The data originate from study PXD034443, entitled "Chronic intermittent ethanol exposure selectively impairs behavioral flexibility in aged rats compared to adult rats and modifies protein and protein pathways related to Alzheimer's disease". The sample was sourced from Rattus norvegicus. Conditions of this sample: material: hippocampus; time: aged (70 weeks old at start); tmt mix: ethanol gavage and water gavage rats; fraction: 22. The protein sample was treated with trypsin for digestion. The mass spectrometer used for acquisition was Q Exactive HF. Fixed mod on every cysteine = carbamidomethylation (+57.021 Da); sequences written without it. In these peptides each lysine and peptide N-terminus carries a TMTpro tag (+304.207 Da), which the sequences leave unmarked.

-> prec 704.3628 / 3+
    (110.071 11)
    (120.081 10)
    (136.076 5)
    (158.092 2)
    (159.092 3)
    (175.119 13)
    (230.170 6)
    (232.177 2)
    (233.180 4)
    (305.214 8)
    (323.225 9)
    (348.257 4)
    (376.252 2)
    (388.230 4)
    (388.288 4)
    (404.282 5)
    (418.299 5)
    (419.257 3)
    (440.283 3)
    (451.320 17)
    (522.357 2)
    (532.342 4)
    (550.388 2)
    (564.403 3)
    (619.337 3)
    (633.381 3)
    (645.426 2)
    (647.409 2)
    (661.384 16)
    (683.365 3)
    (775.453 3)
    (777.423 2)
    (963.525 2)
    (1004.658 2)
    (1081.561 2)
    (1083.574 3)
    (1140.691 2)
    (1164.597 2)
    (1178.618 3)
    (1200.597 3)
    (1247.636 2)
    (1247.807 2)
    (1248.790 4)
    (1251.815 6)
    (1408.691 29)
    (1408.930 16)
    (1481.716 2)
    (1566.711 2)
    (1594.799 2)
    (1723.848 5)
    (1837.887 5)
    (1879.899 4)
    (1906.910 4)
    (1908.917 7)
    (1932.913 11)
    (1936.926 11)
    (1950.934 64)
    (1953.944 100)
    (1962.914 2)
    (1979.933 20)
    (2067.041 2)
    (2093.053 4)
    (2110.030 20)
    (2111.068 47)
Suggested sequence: YTNVENTSVFLENVR with a sodium ion in place of a proton (+21.982 Da); the site is not settled - 40%; or anything else - 60%
Neutral mass: 2110.067 Da
Labelled peaks:
Imm-F 120.08
Imm-Y 136.08
y1-NH3+ 158.09
y1+ 175.12
tag ion 305.21
y3+ 388.23
a1+ 440.28
b3+ 683.37
y6+ 777.42
y8+ 963.53
y10+ 1178.62
b10+ 1481.72
b11+ 1594.80
b12+ 1723.85
b13+ 1837.89
parent+ 2111.07